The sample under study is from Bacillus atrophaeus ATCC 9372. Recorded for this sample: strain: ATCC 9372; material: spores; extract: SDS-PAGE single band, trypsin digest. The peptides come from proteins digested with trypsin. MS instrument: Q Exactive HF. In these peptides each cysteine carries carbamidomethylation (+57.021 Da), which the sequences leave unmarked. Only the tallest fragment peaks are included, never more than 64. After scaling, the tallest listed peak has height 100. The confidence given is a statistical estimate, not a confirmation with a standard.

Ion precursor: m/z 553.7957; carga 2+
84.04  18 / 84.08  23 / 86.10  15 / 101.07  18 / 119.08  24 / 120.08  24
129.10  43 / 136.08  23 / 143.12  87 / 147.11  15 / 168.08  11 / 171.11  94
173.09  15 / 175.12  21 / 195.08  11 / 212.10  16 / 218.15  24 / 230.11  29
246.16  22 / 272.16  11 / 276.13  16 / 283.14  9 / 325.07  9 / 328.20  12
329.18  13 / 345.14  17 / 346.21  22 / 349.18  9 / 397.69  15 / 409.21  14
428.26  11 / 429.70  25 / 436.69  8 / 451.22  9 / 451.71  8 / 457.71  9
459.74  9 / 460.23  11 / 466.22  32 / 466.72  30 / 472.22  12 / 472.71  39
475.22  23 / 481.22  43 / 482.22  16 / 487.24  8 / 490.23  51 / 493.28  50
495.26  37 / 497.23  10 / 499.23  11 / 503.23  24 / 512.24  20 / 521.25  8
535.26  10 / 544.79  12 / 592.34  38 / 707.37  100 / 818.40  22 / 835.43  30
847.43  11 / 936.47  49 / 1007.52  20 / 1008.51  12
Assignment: VATQDVFQAK
Reliability: very strong
Other contenders: n/a
Modified residues: none
Theoretical neutral mass: 1105.5768 Da
From protein: Aconitate hydratase (BATR1942_07030, A0ABM5LX00)
Residues: 6-15
Precursor neutral mass: 1105.577 Da
Residues the ladder does not order: none
Marked peaks:
| m/z | ion |
|---|---|
| 84.04 | imm. Q-NH3 |
| 84.08 | imm. K-NH3 |
| 101.07 | imm. Q |
| 120.08 | imm. F |
| 129.10 | y1-H2O |
| 143.12 | a2 |
| 147.11 | y1 |
| 171.11 | b2 |
| 173.09 | int. AT |
| 212.10 | int. TQ-H2O |
| 218.15 | y2 |
| 230.11 | int. TQ |
| 272.16 | b3 |
| 276.13 | int. FQ |
| 328.20 | y3-H2O |
| 329.18 | y3-NH3 |
| 345.14 | int. TQD |
| 346.21 | y3 |
| 409.21 | y7-H2O++ |
| 459.74 | y8-H2O++ |
| 460.23 | y8-NH3++ |
| 490.23 | int. QDVF |
| 493.28 | y4 |
| 495.26 | y9-H2O++ |
| 497.23 | b5-H2O |
| 544.79 | parent-H2O++ |
| 592.34 | y5 |
| 707.37 | y6 |
| 818.40 | y7-NH3 |
| 835.43 | y7 |
| 936.47 | y8 |
| 1007.52 | y9 |